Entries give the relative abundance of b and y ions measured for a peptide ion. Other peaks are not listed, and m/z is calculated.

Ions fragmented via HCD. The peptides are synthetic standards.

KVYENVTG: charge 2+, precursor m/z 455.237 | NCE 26
[177.0870,760] [y2];[228.1707,30] [b2];[276.1554,20] [y3];[317.6634,60] [b5(2+)];[367.1976,30] [b6(2+)];[391.2340,40] [b3]
[417.7214,250] [b7(2+)];[520.2766,80] [b4];[634.3195,490] [b5];[733.3879,1000] [b6];[834.4356,30] [b7]

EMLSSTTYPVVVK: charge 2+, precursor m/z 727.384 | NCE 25
[147.1128,100] [y1];[246.1812,150] [y2];[261.0904,720] [b2];[345.2496,80] [y3];[374.1744,200] [b3];[444.3181,20] [y4]
[453.7684,20] [y8(2+)];[461.2065,90] [b4];[497.2844,20] [y9(2+)];[540.8004,10] [y10(2+)];[541.3708,400] [y5];[548.2385,10] [b5]
[597.3425,90] [y11(2+)];[649.2861,10] [b6];[662.8627,10] [y12(2+)];[704.4341,300] [y6];[750.3339,20] [b7];[805.4818,420] [y7]
[906.5295,480] [y8];[913.3972,20] [b8];[993.5615,630] [y9];[1080.5935,1000] [y10];[1193.6776,410] [y11]

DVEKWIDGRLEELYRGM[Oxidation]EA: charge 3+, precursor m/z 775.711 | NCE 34
[215.1026,820] [b2];[219.0975,26] [y2];[344.1452,244] [b3];[472.2402,90] [b4];[550.2802,38] [b9(2+)];[579.2555,26] [y5]
[658.3195,192] [b5];[671.3435,38] [b11(2+)];[720.3510,897] [y12(2+)];[735.8648,26] [b12(2+)];[742.3188,51] [y6];[771.4036,64] [b6]
[777.8645,269] [y13(2+)];[834.4065,577] [y14(2+)];[855.4029,51] [y7];[886.4305,128] [b7];[927.4462,1000] [y15(2+)];[951.9891,13] [b15(2+)]
[984.4455,51] [y8];[991.4937,244] [y16(2+)];[1056.0149,179] [y17(2+)];[1113.4882,26] [y9]

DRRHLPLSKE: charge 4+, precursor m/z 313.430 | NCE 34
[148.0604,30] [y1];[189.1033,51] [b4(3+)];[214.6219,81] [b3(2+)];[272.1353,20] [b2];[275.1606,91] [y7(3+)];[276.1554,182] [y2]
[283.1513,1000] [b4(2+)];[287.1658,51] [y5(2+)];[339.6934,737] [b5(2+)];[363.1874,263] [y3];[388.2197,61] [b6(2+)];[412.2372,10] [y7(2+)]
[428.2365,242] [b3];[444.7617,20] [b7(2+)];[476.2715,61] [y4];[565.2953,40] [b4];[573.3243,20] [y5]

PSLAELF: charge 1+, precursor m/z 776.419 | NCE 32
[185.0921,400] [b2];[279.1703,130] [y2];[298.1761,770] [b3];[369.2133,650] [b4];[498.2558,1000] [b5];[611.3399,260] [b6]

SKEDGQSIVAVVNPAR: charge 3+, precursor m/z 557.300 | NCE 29
[175.1190,70] [y1];[216.1343,50] [b2];[323.1456,10] [b6(2+)];[328.1979,40] [y6(2+)];[343.2088,280] [y3];[345.1768,20] [b3]
[366.6616,50] [b7(2+)];[413.2507,10] [y8(2+)];[423.2036,60] [b8(2+)];[457.2518,500] [y4];[460.2038,40] [b4];[472.7378,120] [b9(2+)]
[508.2564,70] [b10(2+)];[556.3202,880] [y5];[557.7906,60] [b11(2+)];[645.2839,100] [b6];[655.3886,530] [y6];[726.4257,1000] [y7]
[732.3159,320] [b7];[825.4941,490] [y8];[845.4000,380] [b8];[944.4683,170] [b9];[1015.5055,280] [b10];[1114.5739,80] [b11]

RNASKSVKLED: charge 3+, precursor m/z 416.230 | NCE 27
[134.0448,410] [y1];[215.1139,50] [b4(2+)];[271.1513,110] [b2];[279.1613,70] [b5(2+)];[322.6774,160] [b6(2+)];[342.1884,290] [b3]
[345.6871,70] [y6(2+)];[372.2116,350] [b7(2+)];[376.1714,70] [y3];[409.7346,70] [y7(2+)];[429.2205,1000] [b4];[436.2591,280] [b8(2+)]
[492.8011,270] [b9(2+)];[504.2664,380] [y4];[557.3154,790] [b5];[603.3348,200] [y5];[690.3668,510] [y6];[743.4158,90] [b7]
[818.4618,80] [y7]

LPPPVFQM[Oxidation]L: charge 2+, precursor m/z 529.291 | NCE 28
[132.1019,1000] [y1];[211.1441,880] [b2];[279.1373,700] [y2];[308.1969,150] [b3];[407.1959,640] [y3];[504.3181,610] [b5]
[554.2643,160] [y4];[651.3865,380] [b6];[750.3855,70] [y6];[779.4450,860] [b7];[847.4382,640] [y7]

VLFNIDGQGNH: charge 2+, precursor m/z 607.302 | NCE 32
[156.0768,260] [y1];[213.1598,800] [b2];[270.1197,120] [y2];[327.1411,330] [y3];[360.2282,70] [b3];[455.1997,30] [y4]
[474.2711,110] [b4];[501.2254,30] [y9(2+)];[512.2212,680] [y5];[587.3552,40] [b5];[627.2481,1000] [y6];[740.3322,510] [y7]
[854.3751,670] [y8];[1001.4435,760] [y9];[1114.5276,80] [y10]

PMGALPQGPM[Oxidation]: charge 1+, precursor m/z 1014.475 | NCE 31
[166.0532,10] [y1];[229.1005,20] [b2];[263.1060,140] [y2];[286.1220,50] [b3];[320.1275,330] [y3];[357.1591,180] [b4]
[448.1860,30] [y4];[470.2432,170] [b5];[545.2388,1000] [y5];[567.2960,40] [b6];[658.3229,70] [y6];[695.3545,70] [b7]
[752.3760,60] [b8];[849.4287,10] [b9]

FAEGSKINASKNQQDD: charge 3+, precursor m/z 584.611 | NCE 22
[134.0448,30] [y1];[219.1128,470] [b2];[249.0717,70] [y2];[348.1554,80] [b3];[377.1303,20] [y3];[424.2191,10] [b8(2+)]
[459.7376,10] [b9(2+)];[619.2318,10] [y5];[674.3286,30] [y12(2+)];[688.3519,20] [b13(2+)];[702.8393,320] [y13(2+)];[747.3268,20] [y6]
[752.3812,70] [b14(2+)];[767.3606,1000] [y14(2+)];[802.8792,270] [y15(2+)];[809.8947,50] [b15(2+)];[834.3588,30] [y7];[905.3959,10] [y8]
[1019.4388,10] [y9]